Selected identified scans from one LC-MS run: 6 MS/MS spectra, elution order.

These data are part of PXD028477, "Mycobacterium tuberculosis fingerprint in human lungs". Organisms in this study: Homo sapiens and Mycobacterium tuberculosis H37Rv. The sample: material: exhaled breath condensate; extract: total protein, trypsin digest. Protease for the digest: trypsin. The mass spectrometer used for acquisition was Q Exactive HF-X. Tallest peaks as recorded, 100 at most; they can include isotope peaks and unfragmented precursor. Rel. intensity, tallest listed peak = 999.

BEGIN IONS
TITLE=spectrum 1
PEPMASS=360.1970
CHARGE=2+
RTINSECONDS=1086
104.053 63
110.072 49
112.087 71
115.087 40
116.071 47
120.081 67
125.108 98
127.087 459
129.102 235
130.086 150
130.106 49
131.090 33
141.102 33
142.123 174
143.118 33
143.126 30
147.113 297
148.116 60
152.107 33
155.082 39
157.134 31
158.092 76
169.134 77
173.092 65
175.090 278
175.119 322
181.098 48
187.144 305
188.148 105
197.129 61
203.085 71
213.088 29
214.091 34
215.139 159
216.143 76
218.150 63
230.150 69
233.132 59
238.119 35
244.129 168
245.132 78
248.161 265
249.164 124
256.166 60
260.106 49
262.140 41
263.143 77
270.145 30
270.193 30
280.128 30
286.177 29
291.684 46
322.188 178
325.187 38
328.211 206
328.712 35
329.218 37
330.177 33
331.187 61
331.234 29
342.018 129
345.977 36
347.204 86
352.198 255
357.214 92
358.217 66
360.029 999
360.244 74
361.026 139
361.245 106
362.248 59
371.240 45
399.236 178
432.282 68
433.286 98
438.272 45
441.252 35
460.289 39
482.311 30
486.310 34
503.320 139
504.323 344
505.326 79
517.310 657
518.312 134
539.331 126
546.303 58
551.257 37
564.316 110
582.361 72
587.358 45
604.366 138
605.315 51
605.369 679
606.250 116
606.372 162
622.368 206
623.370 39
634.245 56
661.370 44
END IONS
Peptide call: AMGITAR
Est. probability: 99%
Modifications: none
Explained intensity: 16%
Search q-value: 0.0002
Peak labels: 517.310 (y5) | 175.119 (y1) | 175.090 (a2) | 518.312 (y5 iso1) | 347.204 (y3) | 158.092 (y1-NH3) | 203.085 (b2) | 112.087 (imm R-NH3) | 104.053 (imm M) | 260.106 (b3) | 460.289 (y4) | 330.177 (y3-NH3)

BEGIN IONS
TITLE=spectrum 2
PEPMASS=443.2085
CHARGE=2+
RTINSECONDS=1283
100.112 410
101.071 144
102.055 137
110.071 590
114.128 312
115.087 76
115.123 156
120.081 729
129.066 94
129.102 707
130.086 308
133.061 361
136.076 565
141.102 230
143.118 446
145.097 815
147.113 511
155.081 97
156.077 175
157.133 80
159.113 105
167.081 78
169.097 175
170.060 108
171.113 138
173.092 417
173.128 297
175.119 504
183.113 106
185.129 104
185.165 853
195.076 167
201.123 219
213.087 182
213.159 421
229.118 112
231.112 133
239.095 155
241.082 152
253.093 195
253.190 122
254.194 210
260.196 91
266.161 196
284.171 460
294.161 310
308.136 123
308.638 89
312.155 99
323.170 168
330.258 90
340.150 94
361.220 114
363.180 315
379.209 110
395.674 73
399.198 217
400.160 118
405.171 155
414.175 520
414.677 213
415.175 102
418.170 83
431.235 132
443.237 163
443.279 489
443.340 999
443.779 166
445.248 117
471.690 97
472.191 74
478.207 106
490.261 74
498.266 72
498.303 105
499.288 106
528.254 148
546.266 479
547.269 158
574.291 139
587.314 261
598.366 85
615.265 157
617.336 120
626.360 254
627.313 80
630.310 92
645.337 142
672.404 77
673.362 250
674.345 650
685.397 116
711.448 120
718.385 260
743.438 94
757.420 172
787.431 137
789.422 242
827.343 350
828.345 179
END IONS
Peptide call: [Gln->pyro-Glu]-QEVFDHK
Est. probability: 99%
Modifications: cyclisation to pyroglutamate on the N-terminus
Explained intensity: 25%
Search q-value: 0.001
Peak labels: 120.081 (imm F) | 129.102 (y1-H2O) | 110.071 (imm H) | 147.113 (y1) | 546.266 (y4) | 284.171 (y2) | 130.086 (y1-NH3) | 399.198 (y3) | 266.161 (y2-H2O) | 213.087 (a2) | 323.170 (y5²⁺) | 547.269 (y4 iso1) | 241.082 (b2) | 528.254 (y4-H2O) | 101.071 (imm Q) | 645.337 (y5) | 102.055 (imm E) | 400.160 (int. FDH) | 312.155 (a3) | 340.150 (b3)

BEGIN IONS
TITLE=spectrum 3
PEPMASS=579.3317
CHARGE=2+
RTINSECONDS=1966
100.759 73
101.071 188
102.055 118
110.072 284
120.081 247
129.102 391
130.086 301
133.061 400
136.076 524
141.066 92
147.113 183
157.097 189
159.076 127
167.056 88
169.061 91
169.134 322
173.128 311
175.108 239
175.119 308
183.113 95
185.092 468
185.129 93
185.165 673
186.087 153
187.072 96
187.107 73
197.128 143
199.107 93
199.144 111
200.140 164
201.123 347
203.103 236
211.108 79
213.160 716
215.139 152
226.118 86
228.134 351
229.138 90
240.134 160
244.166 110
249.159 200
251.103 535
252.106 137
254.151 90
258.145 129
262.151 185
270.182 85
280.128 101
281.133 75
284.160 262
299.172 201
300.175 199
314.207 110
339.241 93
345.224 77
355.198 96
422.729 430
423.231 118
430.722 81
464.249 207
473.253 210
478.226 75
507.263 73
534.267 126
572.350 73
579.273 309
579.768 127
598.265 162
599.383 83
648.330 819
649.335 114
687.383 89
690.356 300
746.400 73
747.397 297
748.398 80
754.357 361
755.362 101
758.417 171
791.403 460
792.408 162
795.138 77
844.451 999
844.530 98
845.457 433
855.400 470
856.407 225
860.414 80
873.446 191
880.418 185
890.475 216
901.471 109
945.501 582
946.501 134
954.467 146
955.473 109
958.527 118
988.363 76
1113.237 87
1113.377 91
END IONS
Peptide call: IVTPVGISESR
Est. probability: 99%
Modifications: none
Explained intensity: 34%
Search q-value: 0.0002
Peak labels: 844.451 (y8) | 648.330 (y6) | 213.160 (b2) | 185.165 (a2) | 945.501 (y9) | 845.457 (y8 iso1) | 422.729 (y8²⁺) | 175.119 (y1) | 747.397 (y7) | 473.253 (y9²⁺) | 464.249 (y9-H2O²⁺) | 262.151 (y2) | 240.134 (int. GIS-H2O) | 946.501 (y9 iso1) | 258.145 (int. GIS) | 423.231 (y8²⁺ iso1) | 102.055 (imm E) | 649.335 (y6 iso1) | 314.207 (b3) | 355.198 (int. TPVG) | 254.151 (int. PVG) | 270.182 (int. VGI) | 748.398 (y7 iso1) | 478.226 (y4)

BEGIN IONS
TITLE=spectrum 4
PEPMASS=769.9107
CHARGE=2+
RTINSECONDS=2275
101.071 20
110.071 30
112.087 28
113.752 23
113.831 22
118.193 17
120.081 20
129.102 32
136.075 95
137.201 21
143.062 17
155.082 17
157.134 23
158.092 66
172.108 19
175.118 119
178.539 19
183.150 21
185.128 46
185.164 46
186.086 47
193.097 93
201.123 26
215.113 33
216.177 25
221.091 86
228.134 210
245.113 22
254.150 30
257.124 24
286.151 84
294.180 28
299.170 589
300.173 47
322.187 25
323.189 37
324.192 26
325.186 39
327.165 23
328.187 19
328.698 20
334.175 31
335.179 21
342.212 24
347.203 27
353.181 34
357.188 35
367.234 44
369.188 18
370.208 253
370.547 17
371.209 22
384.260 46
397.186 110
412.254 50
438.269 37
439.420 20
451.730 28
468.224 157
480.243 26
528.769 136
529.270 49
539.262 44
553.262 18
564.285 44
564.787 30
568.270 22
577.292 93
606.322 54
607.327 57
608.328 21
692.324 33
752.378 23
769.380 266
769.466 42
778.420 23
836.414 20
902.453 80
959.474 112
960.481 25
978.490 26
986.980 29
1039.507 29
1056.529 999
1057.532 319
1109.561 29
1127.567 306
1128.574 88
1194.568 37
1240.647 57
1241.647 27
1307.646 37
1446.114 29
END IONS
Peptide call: INAIAPGPIDTEATR
Est. probability: 99%
Modifications: none
Explained intensity: 64%
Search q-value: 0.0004
Peak labels: 1056.529 (y10) | 299.170 (b3) | 1057.532 (y10 iso1) | 1127.567 (y11) | 370.208 (int. NAIA) | 228.134 (b2) | 528.769 (y10²⁺) | 175.118 (y1) | 959.474 (y9) | 577.292 (y5) | 1128.574 (y11 iso1) | 902.453 (y8) | 158.092 (y1-NH3) | 1240.647 (y12) | 412.254 (b4) | 529.270 (y10²⁺ iso1) | 186.086 (int. NA) | 300.173 (b3 iso1) | 384.260 (a4) | 185.128 (int. AI) | 564.285 (y11²⁺) | 692.324 (y6) | 564.787 (y11²⁺ iso1) | 1039.507 (y10-NH3) | 1109.561 (y11-H2O) | 112.087 (imm R-NH3) | 451.730 (y8²⁺) | 1241.647 (y12 iso1) | 347.203 (y3) | 480.243 (y9²⁺) | 960.481 (y9 iso1) | 157.134 (int. AI-CO) | 371.209 (int. NAIA iso1) | 155.082 (int. PG)

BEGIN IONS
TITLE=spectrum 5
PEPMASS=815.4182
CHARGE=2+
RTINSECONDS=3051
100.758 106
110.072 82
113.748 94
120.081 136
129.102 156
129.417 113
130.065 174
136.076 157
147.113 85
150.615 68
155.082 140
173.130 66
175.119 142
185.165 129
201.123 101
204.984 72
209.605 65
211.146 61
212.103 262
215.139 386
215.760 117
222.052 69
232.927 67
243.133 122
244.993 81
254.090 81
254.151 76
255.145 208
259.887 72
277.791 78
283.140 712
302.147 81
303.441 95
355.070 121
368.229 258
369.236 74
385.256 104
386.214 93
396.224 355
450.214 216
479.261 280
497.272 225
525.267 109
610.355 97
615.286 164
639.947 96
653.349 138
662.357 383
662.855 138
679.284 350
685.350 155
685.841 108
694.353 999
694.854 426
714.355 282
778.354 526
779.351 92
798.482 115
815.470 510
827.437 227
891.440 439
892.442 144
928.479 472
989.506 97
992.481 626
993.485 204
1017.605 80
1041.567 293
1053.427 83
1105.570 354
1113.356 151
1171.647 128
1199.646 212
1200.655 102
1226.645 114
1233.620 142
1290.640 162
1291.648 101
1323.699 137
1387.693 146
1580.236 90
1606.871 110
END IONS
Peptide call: ELPGGALTLVNDAGM[Oxidation]R
Est. probability: 99%
Modifications: oxidation on M15
Explained intensity: 63%
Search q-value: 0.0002
Peak labels: 694.353 (y14²⁺) | 283.140 (int. PGGA) | 992.481 (y9) | 778.354 (y7) | 928.479 (y9-CH4SO) | 891.440 (y8) | 694.854 (y14²⁺ iso1) | 215.139 (a2) | 662.357 (y14-CH4SO²⁺) | 396.224 (int. PGGAL) | 1105.570 (y10) | 679.284 (y6) | 1041.567 (y10-CH4SO) | 714.355 (y7-CH4SO) | 212.103 (int. PGG) | 827.437 (y8-CH4SO) | 497.272 (a6) | 450.214 (y4) | 993.485 (y9 iso1) | 615.286 (y6-CH4SO) | 1290.640 (y13) | 685.350 (y14-H2O²⁺) | 1387.693 (y14) | 892.442 (y8 iso1) | 175.119 (y1) | 1233.620 (y12) | 662.855 (y14-CH4SO²⁺ iso1) | 1323.699 (y14-CH4SO) | 243.133 (b2) | 1226.645 (y13-CH4SO) | 525.267 (b6) | 685.841 (y14-NH3²⁺) | 1291.648 (y13 iso1) | 386.214 (y4-CH4SO) | 779.351 (y7 iso1)

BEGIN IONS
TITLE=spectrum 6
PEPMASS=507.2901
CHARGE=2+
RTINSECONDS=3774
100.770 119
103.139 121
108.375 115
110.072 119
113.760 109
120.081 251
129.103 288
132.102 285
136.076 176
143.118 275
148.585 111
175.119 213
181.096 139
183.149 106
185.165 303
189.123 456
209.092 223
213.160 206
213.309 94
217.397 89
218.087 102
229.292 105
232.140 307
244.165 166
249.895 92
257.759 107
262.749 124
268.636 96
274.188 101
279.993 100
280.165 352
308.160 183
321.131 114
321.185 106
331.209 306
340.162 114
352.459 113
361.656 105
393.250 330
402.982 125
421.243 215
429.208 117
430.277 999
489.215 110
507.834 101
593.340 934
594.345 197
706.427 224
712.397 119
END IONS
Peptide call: [Gln->pyro-Glu]-QPVLYVVGR
Est. probability: 90%
Modifications: cyclisation to pyroglutamate on the N-terminus
Explained intensity: 53%
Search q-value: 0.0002
Peak labels: 430.277 (y4) | 593.340 (y5) | 280.165 (a3) | 393.250 (a4) | 232.140 (y2) | 331.209 (y3) | 185.165 (int. VL-CO) | 706.427 (y6) | 209.092 (b2) | 421.243 (b4) | 175.119 (y1) | 213.160 (int. VL) | 594.345 (y5 iso1) | 308.160 (b3) | 136.076 (imm Y) | 181.096 (a2)